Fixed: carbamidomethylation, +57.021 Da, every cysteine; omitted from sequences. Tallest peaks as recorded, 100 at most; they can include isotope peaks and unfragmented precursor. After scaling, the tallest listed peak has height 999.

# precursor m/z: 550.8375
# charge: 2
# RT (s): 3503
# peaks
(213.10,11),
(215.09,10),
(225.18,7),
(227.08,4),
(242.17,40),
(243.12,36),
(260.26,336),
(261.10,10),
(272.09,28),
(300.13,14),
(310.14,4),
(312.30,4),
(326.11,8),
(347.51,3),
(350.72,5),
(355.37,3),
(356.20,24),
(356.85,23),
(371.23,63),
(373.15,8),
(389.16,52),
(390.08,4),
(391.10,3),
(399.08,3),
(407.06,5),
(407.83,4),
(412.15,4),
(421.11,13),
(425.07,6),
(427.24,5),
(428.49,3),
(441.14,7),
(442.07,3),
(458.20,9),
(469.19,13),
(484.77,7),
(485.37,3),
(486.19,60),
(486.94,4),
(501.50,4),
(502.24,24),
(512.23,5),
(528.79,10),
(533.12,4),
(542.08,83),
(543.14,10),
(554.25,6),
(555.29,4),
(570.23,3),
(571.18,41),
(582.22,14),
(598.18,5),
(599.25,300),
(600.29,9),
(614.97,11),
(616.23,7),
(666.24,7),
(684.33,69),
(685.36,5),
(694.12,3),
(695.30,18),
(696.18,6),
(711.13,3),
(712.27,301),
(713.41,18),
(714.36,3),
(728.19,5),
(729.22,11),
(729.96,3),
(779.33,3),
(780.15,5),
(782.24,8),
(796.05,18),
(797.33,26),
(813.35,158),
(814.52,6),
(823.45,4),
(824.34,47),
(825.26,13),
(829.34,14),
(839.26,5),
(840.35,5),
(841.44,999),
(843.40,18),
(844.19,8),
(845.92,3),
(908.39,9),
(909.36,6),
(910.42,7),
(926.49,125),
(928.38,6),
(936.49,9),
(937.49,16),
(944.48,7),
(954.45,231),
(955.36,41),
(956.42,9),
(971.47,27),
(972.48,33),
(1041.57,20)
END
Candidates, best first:
1. KENKEVILK (prob. 0.75)
2. EIEKVILTR (prob. 0.05)
3. anything else (prob. 0.20)
The evidence is split between these peptides.
Observed mass: 1099.660 Da
Ion assignments (top candidate):
ion	m/z
y2-H2O	242.17
y2	260.26
precursor-H2O 2+	542.08
a7	813.35
b7-NH3	824.34
b7-NH3 isotope	825.26
b7	841.44
a8	926.49
b8	954.45
b8 isotope	955.36
y8	972.48

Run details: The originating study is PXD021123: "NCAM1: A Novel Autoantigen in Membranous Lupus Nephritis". The specimen is from Homo sapiens. Proteolysis was carried out with trypsin. Spectra were acquired on Orbitrap Fusion Lumos. Expect fragment mass errors of up to 0.5 m/z.